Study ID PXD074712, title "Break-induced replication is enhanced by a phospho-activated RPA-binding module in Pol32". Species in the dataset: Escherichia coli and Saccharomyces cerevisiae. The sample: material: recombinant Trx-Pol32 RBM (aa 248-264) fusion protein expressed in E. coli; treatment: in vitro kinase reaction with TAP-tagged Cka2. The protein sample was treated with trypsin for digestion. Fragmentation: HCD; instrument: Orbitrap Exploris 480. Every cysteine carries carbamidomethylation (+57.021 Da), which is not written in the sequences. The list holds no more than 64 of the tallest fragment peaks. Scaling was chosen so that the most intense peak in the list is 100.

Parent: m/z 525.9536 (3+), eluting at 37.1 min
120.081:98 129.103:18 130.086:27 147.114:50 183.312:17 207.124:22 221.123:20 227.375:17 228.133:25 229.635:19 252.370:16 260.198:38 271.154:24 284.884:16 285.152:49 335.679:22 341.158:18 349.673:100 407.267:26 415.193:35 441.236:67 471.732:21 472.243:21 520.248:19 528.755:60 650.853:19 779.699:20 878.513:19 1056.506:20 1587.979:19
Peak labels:
120.081,imm F
129.103,y1-H2O
130.086,y1-NH3
147.114,y1
221.123,b3^2+
228.133,internal LN
260.198,y2
285.152,b4^2+
341.158,b5-NH3^2+
349.673,b5^2+
407.267,y3
415.193,b6^2+
441.236,b3
471.732,b7^2+
520.248,b8-NH3^2+
528.755,b8^2+
878.513,y7
1056.506,b8
Peptide matches:
1. RFHQEMLNLFLK [0.99]
Modifications: none | Formula: C73H114N20O17S | Monoisotopic mass: 1574.8392 Da | Error: -0.1 ppm | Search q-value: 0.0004 | Species: Escherichia coli | Measured neutral mass: 1574.839 Da